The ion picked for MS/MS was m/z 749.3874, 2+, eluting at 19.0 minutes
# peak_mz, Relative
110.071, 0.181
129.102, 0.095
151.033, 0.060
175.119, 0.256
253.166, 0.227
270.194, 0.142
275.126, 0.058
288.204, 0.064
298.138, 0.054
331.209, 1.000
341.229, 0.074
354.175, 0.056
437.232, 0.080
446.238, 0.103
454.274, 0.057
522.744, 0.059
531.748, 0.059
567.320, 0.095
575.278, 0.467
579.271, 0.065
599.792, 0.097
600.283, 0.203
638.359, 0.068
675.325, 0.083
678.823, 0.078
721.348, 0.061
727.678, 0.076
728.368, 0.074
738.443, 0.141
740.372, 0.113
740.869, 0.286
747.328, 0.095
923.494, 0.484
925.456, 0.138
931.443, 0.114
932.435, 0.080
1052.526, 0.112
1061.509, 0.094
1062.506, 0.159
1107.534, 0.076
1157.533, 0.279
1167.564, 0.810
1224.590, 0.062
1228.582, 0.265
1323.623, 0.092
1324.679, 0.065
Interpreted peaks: 175.119 = y1 +R | 331.209 = y3 +GV | 446.238 = y4 +D | 575.278 = y5 +E | 747.328 = y7 +GD | 931.443 = y9 +AL | 1157.533 = y11 +PE | 579.271 = y11++ | 1228.582 = y12 +A | 270.194 = b2 +LR | 341.229 = b3 +A | 567.320 = b5 +PE | 638.359 = b6 +A | 923.494 = b9 +LGD | 1052.526 = b10 +E | 1167.564 = b11 +D | 1224.590 = b12 +G | 253.166 = b2-NH3 | 740.372 = p-H2O++ | 740.869 = p-NH3++ | 298.138 = APE internal
Suggested sequence: LRAPEALGDEDGVR
Confidence: 99%
Modified residues: none
Formula: C62H104N20O23
Calculated monoisotopic mass: 1496.7583 Da
Precursor error: +1.3 ppm
Explained intensity: 69%
Precursor neutral mass: 1496.760 Da

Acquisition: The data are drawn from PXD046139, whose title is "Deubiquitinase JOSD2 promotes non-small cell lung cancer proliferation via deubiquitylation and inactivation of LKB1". The material is from Homo sapiens. The sample: material: cell lysate affinity pull-down. The proteins underwent trypsin digestion. Which instrument and fragmentation? Q Exactive Plus and HCD.